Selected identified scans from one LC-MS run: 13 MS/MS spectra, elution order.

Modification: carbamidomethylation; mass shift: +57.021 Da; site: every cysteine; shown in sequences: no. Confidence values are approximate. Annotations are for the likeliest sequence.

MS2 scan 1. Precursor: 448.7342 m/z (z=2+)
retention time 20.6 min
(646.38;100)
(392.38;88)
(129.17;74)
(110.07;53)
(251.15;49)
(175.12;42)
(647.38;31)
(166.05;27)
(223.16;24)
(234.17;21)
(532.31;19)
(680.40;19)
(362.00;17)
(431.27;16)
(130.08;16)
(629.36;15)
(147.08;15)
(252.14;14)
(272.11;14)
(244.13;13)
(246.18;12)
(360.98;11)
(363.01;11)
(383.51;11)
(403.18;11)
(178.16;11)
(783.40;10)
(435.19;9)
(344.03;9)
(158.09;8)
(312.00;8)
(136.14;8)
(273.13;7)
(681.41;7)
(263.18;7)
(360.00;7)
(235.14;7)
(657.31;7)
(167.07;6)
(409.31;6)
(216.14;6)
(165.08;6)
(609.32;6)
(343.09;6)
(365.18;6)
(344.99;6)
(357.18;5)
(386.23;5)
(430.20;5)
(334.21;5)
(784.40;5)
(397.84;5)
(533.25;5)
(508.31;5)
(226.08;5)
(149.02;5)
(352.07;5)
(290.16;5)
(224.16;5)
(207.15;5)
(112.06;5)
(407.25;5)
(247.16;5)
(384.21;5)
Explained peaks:
mz,ion
110.07,H immonium
158.09,y1-NH3
175.12,y1
223.16,a2
234.17,b2-NH3
251.15,b2
272.11,y2-H2O
290.16,y2
365.18,b3
386.23,y3-NH3
392.38,y6²⁺
403.18,y3
532.31,y4
533.25,y4 M+1
646.38,y5
647.38,y5 M+1
783.40,y6
784.40,y6 M+1
Peptide call: LHNEIDR (99%)
Share of listed intensity explained: 51%
Bonds covered: 6 of 6
Protein match: Glutathione-S-transferase/glutaredoxin, putative (Tb07.28B13.560, Q57WG5)

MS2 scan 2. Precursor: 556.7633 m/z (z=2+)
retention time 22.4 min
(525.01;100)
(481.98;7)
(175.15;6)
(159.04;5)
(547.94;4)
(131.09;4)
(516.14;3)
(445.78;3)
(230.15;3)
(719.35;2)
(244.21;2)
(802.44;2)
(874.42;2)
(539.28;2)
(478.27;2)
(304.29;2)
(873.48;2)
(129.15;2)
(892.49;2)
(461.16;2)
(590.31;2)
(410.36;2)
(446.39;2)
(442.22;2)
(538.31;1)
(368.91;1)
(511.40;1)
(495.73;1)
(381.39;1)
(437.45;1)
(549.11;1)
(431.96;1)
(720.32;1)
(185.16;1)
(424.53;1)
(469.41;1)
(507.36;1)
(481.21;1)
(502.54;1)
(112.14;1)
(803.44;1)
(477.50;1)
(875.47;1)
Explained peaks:
mz,ion
131.09,a2
159.04,b2
175.15,y1
230.15,b3
304.29,y4²⁺
478.27,y3
547.94,p-H2O²⁺
719.35,y5-NH3
720.32,y5-NH3 M+1
Peptide call: SAAM(ox)EEFRR (90%)
Share of listed intensity explained: 16%
Bonds covered: 5 of 8
Protein match: Uncharacterized protein (Tb08.5H5.480, Q57UJ2)

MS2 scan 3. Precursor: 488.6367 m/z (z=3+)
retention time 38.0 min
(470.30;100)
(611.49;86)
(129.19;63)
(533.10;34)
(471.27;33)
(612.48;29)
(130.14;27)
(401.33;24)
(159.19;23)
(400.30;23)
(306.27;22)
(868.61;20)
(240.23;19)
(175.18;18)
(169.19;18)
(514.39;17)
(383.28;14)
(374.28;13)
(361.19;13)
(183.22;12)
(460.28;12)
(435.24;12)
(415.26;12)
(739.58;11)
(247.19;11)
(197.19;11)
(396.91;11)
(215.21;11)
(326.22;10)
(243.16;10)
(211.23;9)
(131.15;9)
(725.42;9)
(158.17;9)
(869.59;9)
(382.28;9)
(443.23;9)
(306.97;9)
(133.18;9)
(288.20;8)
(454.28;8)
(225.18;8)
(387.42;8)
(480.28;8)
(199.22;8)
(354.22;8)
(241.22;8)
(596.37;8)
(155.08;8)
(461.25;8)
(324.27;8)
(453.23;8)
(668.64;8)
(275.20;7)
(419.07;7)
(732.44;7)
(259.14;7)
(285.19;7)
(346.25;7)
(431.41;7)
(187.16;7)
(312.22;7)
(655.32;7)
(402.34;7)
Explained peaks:
mz,ion
158.17,a2 or y1-NH3
169.19,b2-NH3
175.18,y1
285.19,b3
288.20,y2
306.27,y5²⁺
354.22,b7-H2O²⁺
382.28,b4-H2O
383.28,b4-NH3 or y3-H2O
400.30,b4
401.33,y3
402.34,y3 M+1
480.28,b5-NH3
514.39,y4
533.10,y9²⁺
596.37,b6
611.49,y5
612.48,y5 M+1
668.64,y12²⁺
725.42,b7
739.58,y6
868.61,y7
869.59,y7 M+1
Peptide call: KGVDPVEKPLILR (99%)
Share of listed intensity explained: 41%
Bonds covered: 10 of 12
Protein match: Prolyl endopeptidase-like (Tb07.26A24.30, Q57XB0)

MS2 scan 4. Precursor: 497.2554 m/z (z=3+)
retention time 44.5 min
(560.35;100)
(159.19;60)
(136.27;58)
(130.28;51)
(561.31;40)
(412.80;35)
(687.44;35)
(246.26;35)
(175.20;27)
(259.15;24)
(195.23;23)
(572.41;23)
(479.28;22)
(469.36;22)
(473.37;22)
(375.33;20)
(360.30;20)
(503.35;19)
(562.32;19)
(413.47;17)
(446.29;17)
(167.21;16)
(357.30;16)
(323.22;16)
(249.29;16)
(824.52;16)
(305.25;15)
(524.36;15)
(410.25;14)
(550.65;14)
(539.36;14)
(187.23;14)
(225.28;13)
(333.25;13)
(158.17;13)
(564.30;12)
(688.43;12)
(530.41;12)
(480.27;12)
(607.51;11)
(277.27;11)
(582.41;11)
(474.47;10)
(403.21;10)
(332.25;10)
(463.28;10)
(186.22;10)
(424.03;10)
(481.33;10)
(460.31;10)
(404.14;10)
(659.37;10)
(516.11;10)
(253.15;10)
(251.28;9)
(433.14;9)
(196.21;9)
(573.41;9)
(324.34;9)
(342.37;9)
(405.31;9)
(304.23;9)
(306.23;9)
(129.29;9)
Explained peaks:
mz,ion
136.27,Y immonium
158.17,y1-NH3
175.20,y1
259.15,b2-H2O
360.30,y3
412.80,y7²⁺
469.36,y8²⁺
473.37,y4
572.41,y5
573.41,y5 M+1
607.51,y10²⁺
687.44,y6
688.43,y6 M+1
824.52,y7
Peptide call: EM(ox)LYLHDVIANR (99%)
Share of listed intensity explained: 28%
Bonds covered: 8 of 11
Protein match: Uncharacterized protein (Tb08.5H5.480, Q57UJ2)

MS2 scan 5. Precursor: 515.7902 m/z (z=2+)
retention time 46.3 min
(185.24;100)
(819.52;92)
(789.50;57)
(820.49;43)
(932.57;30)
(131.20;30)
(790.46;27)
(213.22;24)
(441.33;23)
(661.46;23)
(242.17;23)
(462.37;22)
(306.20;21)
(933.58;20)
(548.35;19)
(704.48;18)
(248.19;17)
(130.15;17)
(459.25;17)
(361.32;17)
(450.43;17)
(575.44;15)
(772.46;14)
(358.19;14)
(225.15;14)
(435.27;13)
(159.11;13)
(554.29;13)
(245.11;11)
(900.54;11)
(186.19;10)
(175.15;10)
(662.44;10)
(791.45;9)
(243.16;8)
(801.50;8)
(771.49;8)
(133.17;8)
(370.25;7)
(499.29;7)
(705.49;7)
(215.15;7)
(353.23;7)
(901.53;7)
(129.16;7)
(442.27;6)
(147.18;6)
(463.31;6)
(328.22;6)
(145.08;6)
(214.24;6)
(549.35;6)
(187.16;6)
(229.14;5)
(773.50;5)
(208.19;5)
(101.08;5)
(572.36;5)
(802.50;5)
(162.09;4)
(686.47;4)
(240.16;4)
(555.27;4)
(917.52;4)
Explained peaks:
mz,ion
175.15,y1
225.15,b2-NH3
242.17,b2
306.20,y2
353.23,b3-NH3
370.25,b3
435.27,y3
450.43,y7-H2O²⁺
459.25,y7²⁺
548.35,y4
549.35,y4 M+1
661.46,y5
662.44,y5 M+1
771.49,y6-H2O
772.46,y6-NH3
773.50,y6-NH3 M+1
789.50,y6
790.46,y6 M+1
900.54,y7-NH3
901.53,y7-NH3 M+1
917.52,y7
Peptide call: LQQLLEMR (99%)
Share of listed intensity explained: 32%
Bonds covered: 7 of 7
Protein match: Uncharacterized protein (Tb10.26.0630, Q389K6)

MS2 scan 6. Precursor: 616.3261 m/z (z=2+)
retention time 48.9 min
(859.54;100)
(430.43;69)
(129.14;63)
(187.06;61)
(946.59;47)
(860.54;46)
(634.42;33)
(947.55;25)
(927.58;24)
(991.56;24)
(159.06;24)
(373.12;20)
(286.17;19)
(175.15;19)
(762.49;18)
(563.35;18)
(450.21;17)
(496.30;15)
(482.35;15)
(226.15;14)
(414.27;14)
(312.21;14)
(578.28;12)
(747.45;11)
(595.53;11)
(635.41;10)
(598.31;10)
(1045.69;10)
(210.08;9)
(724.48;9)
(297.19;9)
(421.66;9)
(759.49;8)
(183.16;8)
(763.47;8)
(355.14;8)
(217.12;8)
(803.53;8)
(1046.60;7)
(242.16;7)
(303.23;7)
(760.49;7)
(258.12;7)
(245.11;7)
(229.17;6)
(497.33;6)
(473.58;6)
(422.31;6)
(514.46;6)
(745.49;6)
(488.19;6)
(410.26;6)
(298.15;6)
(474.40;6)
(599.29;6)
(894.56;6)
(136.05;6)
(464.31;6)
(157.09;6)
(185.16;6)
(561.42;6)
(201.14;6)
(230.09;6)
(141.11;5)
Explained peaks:
mz,ion
157.09,y1-H2O
159.06,a2
175.15,y1
187.06,b2
258.12,a3
286.17,b3
303.23,y2
355.14,b4-H2O
373.12,b4
430.43,y7²⁺
450.21,y3
563.35,y4
598.31,b6
634.42,y5
635.41,y5 M+1
745.49,y6-NH3
762.49,y6
763.47,y6 M+1
859.54,y7
860.54,y7 M+1
946.59,y8
947.55,y8 M+1
1045.69,y9
1046.60,y9 M+1
Peptide call: GEVSPQALFQR (99%)
Share of listed intensity explained: 59%
Bonds covered: 9 of 10
Protein match: Uncharacterized protein (Tb06.4M18.830, Q584R8)

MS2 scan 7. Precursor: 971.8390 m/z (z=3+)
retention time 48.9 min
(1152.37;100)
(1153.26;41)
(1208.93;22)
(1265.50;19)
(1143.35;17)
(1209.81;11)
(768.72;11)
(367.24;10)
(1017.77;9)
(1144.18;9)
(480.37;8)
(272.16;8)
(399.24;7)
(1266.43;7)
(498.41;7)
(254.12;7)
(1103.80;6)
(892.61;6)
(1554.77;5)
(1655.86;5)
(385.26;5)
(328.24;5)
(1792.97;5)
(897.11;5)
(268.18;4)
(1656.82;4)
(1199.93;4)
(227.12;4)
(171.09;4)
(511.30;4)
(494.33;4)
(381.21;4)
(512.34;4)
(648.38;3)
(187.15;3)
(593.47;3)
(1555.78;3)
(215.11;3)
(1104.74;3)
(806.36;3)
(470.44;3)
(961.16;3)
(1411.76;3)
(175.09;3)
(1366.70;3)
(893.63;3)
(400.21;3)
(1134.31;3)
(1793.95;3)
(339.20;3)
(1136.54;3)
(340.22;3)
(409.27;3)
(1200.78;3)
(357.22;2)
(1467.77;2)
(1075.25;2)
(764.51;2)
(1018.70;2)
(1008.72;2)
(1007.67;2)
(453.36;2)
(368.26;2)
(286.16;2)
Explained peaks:
mz,ion
171.09,b2
175.09,y1
254.12,b3-H2O
272.16,b3
367.24,b4-H2O
368.26,b4-H2O M+1
385.26,b4
480.37,b5-H2O
498.41,b5
593.47,b6-H2O
764.51,y6
768.72,y20³⁺
892.61,y7
893.63,y7 M+1
897.11,y15²⁺
961.16,y16²⁺
1007.67,y8
1017.77,y17²⁺
1075.25,y18²⁺
1136.54,y9
1143.35,y20-H2O²⁺
1152.37,y20²⁺
1208.93,y21²⁺
1265.50,y22²⁺ or y10
1366.70,y11
1467.77,y12
1554.77,y13
1555.78,y13 M+1
1655.86,y14
1656.82,y14 M+1
1792.97,y15
1793.95,y15 M+1
Peptide call: VATILLPGDLQHTSTTEEDKAQQYVR (99%)
Share of listed intensity explained: 64%
Bonds covered: 18 of 25
Protein match: Uncharacterized protein (Tb04.2H8.690, Q583Y4)

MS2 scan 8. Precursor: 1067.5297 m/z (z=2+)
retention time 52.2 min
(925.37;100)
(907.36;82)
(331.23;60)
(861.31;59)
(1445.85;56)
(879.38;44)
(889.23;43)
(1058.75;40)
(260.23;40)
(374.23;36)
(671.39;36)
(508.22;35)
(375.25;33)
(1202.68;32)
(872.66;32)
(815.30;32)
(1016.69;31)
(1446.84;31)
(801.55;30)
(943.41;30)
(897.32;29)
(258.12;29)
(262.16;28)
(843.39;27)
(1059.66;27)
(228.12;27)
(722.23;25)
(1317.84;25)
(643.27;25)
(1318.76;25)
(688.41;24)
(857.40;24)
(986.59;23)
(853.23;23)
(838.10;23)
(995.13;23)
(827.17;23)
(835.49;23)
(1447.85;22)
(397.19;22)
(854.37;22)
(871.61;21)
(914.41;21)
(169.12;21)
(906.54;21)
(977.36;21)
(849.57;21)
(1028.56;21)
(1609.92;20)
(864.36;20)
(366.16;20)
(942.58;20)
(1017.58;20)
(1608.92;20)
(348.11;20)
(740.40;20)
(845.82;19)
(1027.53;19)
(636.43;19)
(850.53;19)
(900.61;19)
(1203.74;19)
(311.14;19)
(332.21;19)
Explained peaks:
mz,ion
258.12,y2-NH3
262.16,b3
374.23,y3
397.19,a4
508.22,b5-H2O
671.39,b6-H2O
688.41,y6
801.55,y7
872.66,y8
914.41,b9-H2O
1202.68,y12
1203.74,y12 M+1
1317.84,y13
1318.76,y13 M+1
1445.85,y15
1446.84,y15 M+1
1608.92,y16
1609.92,y16 M+1
Peptide call: GGFYTYGADGSSVALNTVVQK (99%)
Share of listed intensity explained: 28%
Bonds covered: 9 of 20
Protein match: 3-hydroxyacyl-CoA dehydrogenase C-terminal domain-containing protein (Tb10.70.3190, Q38BJ2)

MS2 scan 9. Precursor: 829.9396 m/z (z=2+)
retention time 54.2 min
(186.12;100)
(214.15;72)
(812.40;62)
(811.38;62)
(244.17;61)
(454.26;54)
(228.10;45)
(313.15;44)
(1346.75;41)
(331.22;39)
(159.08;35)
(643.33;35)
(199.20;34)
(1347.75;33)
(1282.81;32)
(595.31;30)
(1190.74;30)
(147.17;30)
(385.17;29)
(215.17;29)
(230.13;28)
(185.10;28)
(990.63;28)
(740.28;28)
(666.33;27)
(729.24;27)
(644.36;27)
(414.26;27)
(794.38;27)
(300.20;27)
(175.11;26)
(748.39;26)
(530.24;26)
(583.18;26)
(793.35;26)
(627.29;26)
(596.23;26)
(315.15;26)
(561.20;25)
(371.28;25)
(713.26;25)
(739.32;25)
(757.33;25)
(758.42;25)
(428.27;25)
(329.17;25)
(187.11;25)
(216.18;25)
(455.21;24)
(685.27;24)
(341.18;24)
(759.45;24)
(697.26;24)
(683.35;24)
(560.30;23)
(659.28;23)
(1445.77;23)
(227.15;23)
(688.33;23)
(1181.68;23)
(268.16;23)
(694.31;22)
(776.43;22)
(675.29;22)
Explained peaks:
mz,ion
147.17,y1
186.12,a2
214.15,b2
227.15,y2-NH3
244.17,y2
313.15,b3
414.26,b4
454.26,y4
713.26,b7-H2O
1346.75,y12
1347.75,y12 M+1
1445.77,y13
Peptide call: NVVTSDDLM(ox)TLPLPK (90%)
Share of listed intensity explained: 27%
Bonds covered: 6 of 14
Protein match: Dihydrolipoamide dehydrogenase, point mutation (Tb08.10K10.200, Q57YU0)

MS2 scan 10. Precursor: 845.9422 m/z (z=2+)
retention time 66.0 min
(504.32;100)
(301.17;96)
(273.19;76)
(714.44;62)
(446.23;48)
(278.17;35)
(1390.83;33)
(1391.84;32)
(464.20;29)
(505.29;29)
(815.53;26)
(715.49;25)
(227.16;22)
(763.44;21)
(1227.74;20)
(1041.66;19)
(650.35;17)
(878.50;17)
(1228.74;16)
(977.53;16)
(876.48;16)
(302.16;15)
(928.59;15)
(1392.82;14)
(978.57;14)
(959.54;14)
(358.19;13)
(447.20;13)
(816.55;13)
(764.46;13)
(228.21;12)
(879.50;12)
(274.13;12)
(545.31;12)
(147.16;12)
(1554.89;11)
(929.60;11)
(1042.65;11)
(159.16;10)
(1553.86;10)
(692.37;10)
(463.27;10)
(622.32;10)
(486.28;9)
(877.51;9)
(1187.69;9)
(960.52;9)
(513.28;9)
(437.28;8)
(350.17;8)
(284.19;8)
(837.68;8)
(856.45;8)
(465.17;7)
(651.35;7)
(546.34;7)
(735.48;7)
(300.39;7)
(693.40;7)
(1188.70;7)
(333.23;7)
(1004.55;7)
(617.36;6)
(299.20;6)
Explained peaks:
mz,ion
147.16,y1
159.16,W immonium
273.19,a2
278.17,y2
284.19,b2-NH3
301.17,b2
446.23,b3-H2O
447.20,b3-H2O M+1
464.20,b3
465.17,b3 M+1
486.28,y4-H2O
504.32,y4
505.29,y4 M+1
617.36,y5
622.32,a4
650.35,b4
651.35,b4 M+1
714.44,y6
715.49,y6 M+1
735.48,a5
763.44,b5
764.46,b5 M+1
815.53,y7
816.55,y7 M+1
876.48,b6
877.51,b6 M+1
928.59,y8
929.60,y8 M+1
959.54,b7-H2O
960.52,b7-H2O M+1
977.53,b7
1041.66,y9
1042.65,y9 M+1
1187.69,b9
1188.70,b9 M+1
1227.74,y10
1228.74,y10 M+1
1390.83,y11
1391.84,y11 M+1
1553.86,y12
1554.89,y12 M+1
Peptide call: HYYWLLTPLPEMK (99%)
Share of listed intensity explained: 79%
Bonds covered: 11 of 12
Protein match: Complex 1 LYR protein domain-containing protein (Tb10.61.1790, Q388C0)

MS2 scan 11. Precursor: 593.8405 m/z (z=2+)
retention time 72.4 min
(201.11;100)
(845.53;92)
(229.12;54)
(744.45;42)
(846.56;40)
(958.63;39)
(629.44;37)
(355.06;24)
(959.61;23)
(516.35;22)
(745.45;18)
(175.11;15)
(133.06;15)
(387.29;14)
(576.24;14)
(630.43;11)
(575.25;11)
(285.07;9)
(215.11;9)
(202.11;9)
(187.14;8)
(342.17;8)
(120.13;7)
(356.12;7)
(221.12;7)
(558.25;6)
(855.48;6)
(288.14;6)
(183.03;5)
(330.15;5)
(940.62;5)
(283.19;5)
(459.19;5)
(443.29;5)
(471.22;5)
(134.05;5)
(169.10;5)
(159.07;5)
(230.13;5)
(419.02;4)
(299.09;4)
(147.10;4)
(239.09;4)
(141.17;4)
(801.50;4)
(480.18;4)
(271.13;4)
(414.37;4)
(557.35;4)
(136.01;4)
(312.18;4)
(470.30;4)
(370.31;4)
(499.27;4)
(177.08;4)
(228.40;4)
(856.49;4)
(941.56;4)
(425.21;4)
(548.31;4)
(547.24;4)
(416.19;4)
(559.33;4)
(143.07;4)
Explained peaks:
mz,ion
175.11,y1
201.11,a2
229.12,b2
288.14,y2
342.17,b3
370.31,y3-NH3
387.29,y3
425.21,b4-H2O
443.29,b4
499.27,y4-NH3
516.35,y4
558.25,b5
629.44,y5
630.43,y5 M+1
744.45,y6
745.45,y6 M+1
845.53,y7
846.56,y7 M+1
940.62,y8-H2O
958.63,y8
959.61,y8 M+1
Peptide call: DLLTDIEVLR (99%)
Share of listed intensity explained: 68%
Bonds covered: 8 of 9
Protein match: Uncharacterized protein (Tb09.211.1900, Q38DW4)

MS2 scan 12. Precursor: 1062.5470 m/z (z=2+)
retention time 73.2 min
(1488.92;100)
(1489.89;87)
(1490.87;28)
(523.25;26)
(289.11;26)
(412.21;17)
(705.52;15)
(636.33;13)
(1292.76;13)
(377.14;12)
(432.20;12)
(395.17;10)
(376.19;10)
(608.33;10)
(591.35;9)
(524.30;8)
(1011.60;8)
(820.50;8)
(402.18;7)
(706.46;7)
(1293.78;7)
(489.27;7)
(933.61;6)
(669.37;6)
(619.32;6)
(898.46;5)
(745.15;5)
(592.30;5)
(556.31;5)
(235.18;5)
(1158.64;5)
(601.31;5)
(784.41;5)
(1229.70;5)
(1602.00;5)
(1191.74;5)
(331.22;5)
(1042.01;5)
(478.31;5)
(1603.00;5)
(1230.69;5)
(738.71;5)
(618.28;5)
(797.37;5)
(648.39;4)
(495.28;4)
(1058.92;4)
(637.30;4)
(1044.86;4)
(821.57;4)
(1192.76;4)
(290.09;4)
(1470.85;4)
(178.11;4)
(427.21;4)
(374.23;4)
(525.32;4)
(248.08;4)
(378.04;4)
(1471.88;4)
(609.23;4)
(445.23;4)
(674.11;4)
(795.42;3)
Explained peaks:
mz,ion
235.18,b2
331.22,y3
377.14,b3-H2O
378.04,b3-H2O M+1
395.17,b3
478.31,y4
495.28,a4
523.25,b4
524.30,b4 M+1
591.35,y5
608.33,a5
618.28,b5-H2O
619.32,b5-NH3
636.33,b5
637.30,b5 M+1
648.39,y6
705.52,y7
706.46,y7 M+1
745.15,y14²⁺
820.50,y8
821.57,y8 M+1
1191.74,y11
1192.76,y11 M+1
1292.76,y12
1293.78,y12 M+1
1470.85,y14-H2O
1488.92,y14
1489.89,y14 M+1
1602.00,y15
1603.00,y15 M+1
Peptide call: FSCQIPVTEELDGGLFALK (90%)
Share of listed intensity explained: 63%
Bonds covered: 12 of 18
Protein match: Uncharacterized protein (Tb05.3C6.760, Q582B2)

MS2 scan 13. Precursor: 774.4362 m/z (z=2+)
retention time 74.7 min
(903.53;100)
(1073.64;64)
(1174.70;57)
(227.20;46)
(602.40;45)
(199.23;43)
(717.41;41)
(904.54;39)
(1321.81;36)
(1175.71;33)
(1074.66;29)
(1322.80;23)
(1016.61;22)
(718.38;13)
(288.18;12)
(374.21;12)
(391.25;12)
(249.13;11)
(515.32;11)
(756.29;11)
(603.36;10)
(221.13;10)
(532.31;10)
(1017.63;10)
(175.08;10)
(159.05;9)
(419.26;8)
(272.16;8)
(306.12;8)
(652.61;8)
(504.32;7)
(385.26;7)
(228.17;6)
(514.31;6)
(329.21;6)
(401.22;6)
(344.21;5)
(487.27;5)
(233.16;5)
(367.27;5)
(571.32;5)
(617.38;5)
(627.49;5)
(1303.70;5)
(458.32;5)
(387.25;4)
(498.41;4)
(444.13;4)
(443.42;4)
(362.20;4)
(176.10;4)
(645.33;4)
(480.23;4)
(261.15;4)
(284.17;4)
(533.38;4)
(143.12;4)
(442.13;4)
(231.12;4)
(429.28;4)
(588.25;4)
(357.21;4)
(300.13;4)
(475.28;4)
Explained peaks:
mz,ion
159.05,W immonium
175.08,y1
199.23,a2
227.20,b2
357.21,b3-NH3
374.21,b3
387.25,y3
458.32,y4
475.28,b4
498.41,y5-NH3
504.32,a5
514.31,b5-H2O
515.32,y5
532.31,b5
533.38,b5 M+1
602.40,y6
603.36,y6 M+1
617.38,a6
627.49,b6-H2O
645.33,b6
717.41,y7
718.38,y7 M+1
903.53,y8
904.54,y8 M+1
1016.61,y9
1017.63,y9 M+1
1073.64,y10
1074.66,y10 M+1
1174.70,y11
1175.71,y11 M+1
1303.70,y12-H2O
1321.81,y12
1322.80,y12 M+1
Peptide call: LLFTGIWDSGALVR (98%)
Share of listed intensity explained: 79%
Bonds covered: 11 of 13
Protein match: Phosphatidylinositol-4-phosphate 5-kinase related (TB927.1.740, Q4GZE4)

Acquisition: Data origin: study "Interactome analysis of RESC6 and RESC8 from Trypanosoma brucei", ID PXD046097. organism=Trypanosoma brucei. Conditions of this sample: strain: procyclic form 29-13; material: mitochondrial extract; extract: streptavidin pulldown of biotinylated proteins; genotype: RESC6-TurboID, RESC14 RNAi. The peptides come from proteins digested with trypsin. Instrument: Orbitrap Fusion Lumos; fragmentation: HCD. Expect fragment mass errors of up to 0.5 m/z.